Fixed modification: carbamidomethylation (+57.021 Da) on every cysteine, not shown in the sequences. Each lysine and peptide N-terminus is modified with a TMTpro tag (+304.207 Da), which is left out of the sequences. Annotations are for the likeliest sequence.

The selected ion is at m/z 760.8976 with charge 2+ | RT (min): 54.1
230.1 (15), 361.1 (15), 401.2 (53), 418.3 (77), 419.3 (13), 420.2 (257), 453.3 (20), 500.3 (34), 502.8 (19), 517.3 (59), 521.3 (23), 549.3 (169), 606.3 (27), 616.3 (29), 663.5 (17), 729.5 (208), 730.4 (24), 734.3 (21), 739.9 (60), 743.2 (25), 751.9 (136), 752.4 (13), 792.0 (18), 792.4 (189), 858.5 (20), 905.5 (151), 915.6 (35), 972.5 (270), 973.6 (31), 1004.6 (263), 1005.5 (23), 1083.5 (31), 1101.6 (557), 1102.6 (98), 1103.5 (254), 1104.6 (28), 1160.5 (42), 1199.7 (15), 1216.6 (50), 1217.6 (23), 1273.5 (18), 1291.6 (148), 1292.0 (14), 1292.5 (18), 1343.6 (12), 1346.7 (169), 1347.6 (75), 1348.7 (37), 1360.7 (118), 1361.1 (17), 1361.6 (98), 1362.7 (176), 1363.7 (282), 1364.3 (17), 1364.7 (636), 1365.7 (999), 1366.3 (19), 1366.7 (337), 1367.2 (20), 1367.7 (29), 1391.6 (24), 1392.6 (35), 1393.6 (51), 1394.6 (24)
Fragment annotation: 401.2 is y4-NH3; 418.3 is y4; 419.3 is y4 isotope; 420.2 is b1; 500.3 is y5-NH3; 517.3 is y5; 521.3 is a2; 549.3 is b2; 606.3 is b3; 616.3 is y6; 729.5 is y7; 730.4 is y7 isotope; 751.9 is precursor-H2O^2+; 792.4 is b5; 905.5 is b6; 915.6 is y9; 972.5 is y10; 973.6 is y10 isotope; 1004.6 is b7; 1005.5 is b7 isotope; 1083.5 is y11-H2O; 1101.6 is y11; 1102.6 is y11 isotope; 1103.5 is b8; 1104.6 is b8 isotope; 1160.5 is b9; 1199.7 is b10-H2O; 1346.7 is b11; 1347.6 is b11 isotope
Assignment: DEGGELVVGGER [firm, 99%]
Elemental formula: C57[13C]7H106N16[15N]2O24
Intensity explained: 49%
Bond coverage: 9 of 11
Protein: aldehyde dehydrogenase (NAD(+)) (KY5_7872c, A0A291QM19)
Residues: 358-369
Measured neutral mass: 1519.781 Da
Stretches of unproven order: G4-E5, G10-E11

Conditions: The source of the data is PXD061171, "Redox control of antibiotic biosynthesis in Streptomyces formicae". Sample from Streptomyces formicae. The sample: material: whole-cell biomass; medium: SFM agar; time: 5 days growth. Peptides were generated by digestion with trypsin. Measured on Orbitrap Eclipse (CID). MS2 resolution: low (0.5 m/z tolerance).